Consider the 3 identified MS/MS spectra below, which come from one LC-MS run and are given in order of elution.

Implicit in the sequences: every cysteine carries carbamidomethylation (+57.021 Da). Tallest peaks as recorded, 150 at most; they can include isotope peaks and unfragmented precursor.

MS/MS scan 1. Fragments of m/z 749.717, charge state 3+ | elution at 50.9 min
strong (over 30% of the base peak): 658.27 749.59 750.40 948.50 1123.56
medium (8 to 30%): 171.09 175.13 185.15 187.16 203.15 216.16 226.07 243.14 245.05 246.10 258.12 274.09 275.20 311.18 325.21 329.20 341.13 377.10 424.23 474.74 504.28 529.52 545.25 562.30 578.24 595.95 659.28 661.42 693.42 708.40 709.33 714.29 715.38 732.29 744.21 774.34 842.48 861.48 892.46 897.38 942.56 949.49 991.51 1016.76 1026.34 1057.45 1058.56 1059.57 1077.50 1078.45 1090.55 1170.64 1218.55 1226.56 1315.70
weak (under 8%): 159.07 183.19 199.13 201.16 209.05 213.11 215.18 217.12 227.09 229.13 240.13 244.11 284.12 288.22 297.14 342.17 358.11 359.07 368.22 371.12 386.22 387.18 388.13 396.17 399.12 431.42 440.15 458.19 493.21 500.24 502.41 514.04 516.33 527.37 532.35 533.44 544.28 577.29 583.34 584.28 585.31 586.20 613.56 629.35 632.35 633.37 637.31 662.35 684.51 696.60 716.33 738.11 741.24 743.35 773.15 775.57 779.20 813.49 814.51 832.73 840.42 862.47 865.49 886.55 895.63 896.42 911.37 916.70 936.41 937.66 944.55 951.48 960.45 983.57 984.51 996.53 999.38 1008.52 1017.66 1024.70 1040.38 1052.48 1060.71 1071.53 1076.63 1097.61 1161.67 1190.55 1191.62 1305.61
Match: SKLEQQVEDLESSLEQEKK (very high)
Modified residues: none; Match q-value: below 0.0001; Stretches of unproven order: S1-K2, Q16-E17
Peak annotations: 275.20 y2; 532.35 y4; 661.42 y5; 774.34 y6; 861.48 y7; 948.50 y8; 1077.50 y9; 1190.55 y10; 595.95 y10++; 1305.61 y11; 895.63 y15++; 1016.76 y17++; 216.16 b2; 329.20 b3; 458.19 b4; 714.29 b6; 813.49 b7; 942.56 b8; 1057.45 b9; 1170.64 b10; 386.22 y3-H2O; 199.13 b2-NH3; 311.18 b3-H2O; 862.47 y7 M+1; 949.49 y8 M+1; 1058.56 b9 M+1; 1078.45 y9 M+1

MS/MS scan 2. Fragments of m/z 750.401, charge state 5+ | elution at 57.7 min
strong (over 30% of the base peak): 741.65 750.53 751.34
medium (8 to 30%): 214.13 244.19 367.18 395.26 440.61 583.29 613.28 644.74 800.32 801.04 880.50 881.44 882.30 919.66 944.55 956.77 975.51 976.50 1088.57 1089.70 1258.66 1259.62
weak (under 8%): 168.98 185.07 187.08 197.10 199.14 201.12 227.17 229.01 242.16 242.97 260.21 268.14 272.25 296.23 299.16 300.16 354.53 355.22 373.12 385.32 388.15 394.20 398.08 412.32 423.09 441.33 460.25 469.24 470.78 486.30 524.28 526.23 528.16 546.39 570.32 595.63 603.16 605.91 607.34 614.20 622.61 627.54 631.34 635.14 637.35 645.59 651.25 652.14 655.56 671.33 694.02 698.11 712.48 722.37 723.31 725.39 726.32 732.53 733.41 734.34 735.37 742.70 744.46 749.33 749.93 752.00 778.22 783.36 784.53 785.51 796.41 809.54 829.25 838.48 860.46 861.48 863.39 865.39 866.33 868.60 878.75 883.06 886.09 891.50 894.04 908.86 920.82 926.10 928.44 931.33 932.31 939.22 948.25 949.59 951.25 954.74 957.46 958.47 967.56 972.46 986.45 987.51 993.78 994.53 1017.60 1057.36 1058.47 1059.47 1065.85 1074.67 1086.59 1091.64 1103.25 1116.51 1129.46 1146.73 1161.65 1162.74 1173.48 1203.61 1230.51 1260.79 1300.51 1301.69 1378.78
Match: RPEAEPGQKPVVPTLYVTEAEAHSPALPGLSGPQPK (very high)
Modified residues: none; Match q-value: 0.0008; Stretches of unproven order: R1-E5, P6-Q8, K9-E21, A22-S24, P25-L27, G29-L30, P33-Q34, P35-K36
Peak annotations: 244.19 y2; 469.24 y4; 526.23 y5; 613.28 y6; 783.36 y8; 880.50 y9; 440.61 y9++; 1161.65 y12; 583.29 b5; 865.39 b8; 1146.73 b21++; 975.51 b9-H2O or y10-H2O; 614.20 y6 M+1; 784.53 y8 M+1; 866.33 b8 M+1; 1162.74 y12 M+1

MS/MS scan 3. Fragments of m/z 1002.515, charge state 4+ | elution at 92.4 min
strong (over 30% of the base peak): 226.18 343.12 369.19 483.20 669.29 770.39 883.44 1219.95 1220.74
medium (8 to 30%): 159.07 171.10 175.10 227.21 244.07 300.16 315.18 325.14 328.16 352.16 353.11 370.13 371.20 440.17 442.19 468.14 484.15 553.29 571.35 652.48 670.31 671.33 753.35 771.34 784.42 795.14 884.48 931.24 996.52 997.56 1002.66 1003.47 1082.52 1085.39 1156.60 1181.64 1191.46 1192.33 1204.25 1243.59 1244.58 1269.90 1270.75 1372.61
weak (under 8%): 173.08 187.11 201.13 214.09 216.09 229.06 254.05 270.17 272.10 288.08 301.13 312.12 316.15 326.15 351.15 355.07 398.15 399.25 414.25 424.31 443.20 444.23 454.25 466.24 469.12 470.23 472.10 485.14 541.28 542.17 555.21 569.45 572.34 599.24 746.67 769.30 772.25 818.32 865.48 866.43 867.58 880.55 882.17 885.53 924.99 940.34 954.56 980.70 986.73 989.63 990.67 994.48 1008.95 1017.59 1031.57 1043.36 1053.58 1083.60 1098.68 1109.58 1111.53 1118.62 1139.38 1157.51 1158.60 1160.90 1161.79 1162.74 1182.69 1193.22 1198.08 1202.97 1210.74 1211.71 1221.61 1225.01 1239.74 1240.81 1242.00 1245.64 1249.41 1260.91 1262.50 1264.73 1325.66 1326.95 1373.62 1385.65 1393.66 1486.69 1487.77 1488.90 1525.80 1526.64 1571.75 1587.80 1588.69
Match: ATAVVEVNVLDKPGPPAAFDITDVTNESCLLTWNPPR (very high)
Modified residues: only the fixed ones; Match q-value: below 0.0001; Stretches of unproven order: A1-T2, V7-N8, V9-D11, P13-G14, P15-T25, C29-L31
Peak annotations: 175.10 y1; 272.10 y2; 369.19 y3; 483.20 y4; 669.29 y5; 770.39 y6; 1156.60 y9; 1243.59 y10; 1372.61 y11; 1486.69 y12; 173.08 b2; 244.07 b3; 343.12 b4; 442.19 b5; 571.35 b6; 784.42 b8; 1111.53 b11; 1239.74 b12; 1393.66 b14; 351.15 y3-H2O; 352.16 y3-NH3; 466.24 y4-NH3; 753.35 y6-NH3; 325.14 b4-H2O; 553.29 b6-H2O; 216.09 a3; 315.18 a4; 883.44 y7 or b9; 996.52 y8 or b10; 159.07 imm. W; 370.13 y3 M+1; 484.15 y4 M+1; 572.34 b6 M+1; 771.34 y6 M+1; 1157.51 y9 M+1; 1240.81 b12 M+1; 1244.58 y10 M+1; 1487.77 y12 M+1

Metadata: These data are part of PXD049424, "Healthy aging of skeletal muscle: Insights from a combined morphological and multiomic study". Species of origin: Homo sapiens. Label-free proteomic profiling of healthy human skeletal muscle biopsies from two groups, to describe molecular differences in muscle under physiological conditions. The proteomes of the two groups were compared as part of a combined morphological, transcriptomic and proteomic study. Sample details: material: skeletal muscle biopsy; clinical group: healthy (no neuromuscular disorder); extract: whole tissue protein lysate, tryptic digest. Digest: trypsin. Run on Orbitrap Fusion Lumos, fragmented with HCD. Fragment m/z values are accurate only to about 0.5.